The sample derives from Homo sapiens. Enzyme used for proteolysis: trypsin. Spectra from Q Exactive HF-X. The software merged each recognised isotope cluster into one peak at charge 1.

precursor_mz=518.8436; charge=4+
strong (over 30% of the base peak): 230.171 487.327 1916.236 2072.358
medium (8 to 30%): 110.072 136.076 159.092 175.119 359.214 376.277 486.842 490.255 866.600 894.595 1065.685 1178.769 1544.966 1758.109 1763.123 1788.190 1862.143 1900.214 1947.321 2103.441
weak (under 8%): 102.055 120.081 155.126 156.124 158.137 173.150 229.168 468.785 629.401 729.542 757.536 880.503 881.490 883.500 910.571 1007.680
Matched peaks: [(2072.358, "precursor+"), (230.171, "tag ion"), (894.595, "b4+"), (866.600, "a4+"), (1065.685, "y5+"), (376.277, "y1+"), (110.072, "Imm-H"), (1178.769, "y6+"), (1007.680, "b5+"), (729.542, "a3+"), (757.536, "b3+"), (120.081, "Imm-F")]
Leading candidate: [TMT6plex]-GK[TMT6plex]LHIFNAK[TMT6plex]K[TMT6plex] (probable)
Mods: a TMT 6/10/11-plex tag on the N-terminus, a TMT 6/10/11-plex tag on K2, a TMT 6/10/11-plex tag on K9 and a TMT 6/10/11-plex tag on K10; Molecular formula: C86[13C]16H170N20[15N]4O20; Monoisotopic mass: 2071.3441 Da; Intensity explained: 38%; Bonds covered: 4 of 9; Protein match: PHD finger protein 6 (PHF6, Q8IWS0); Protein's organism: Homo sapiens; Precursor neutral mass: 2071.345 Da; Stretches of unproven order: G1-L3, F6-K9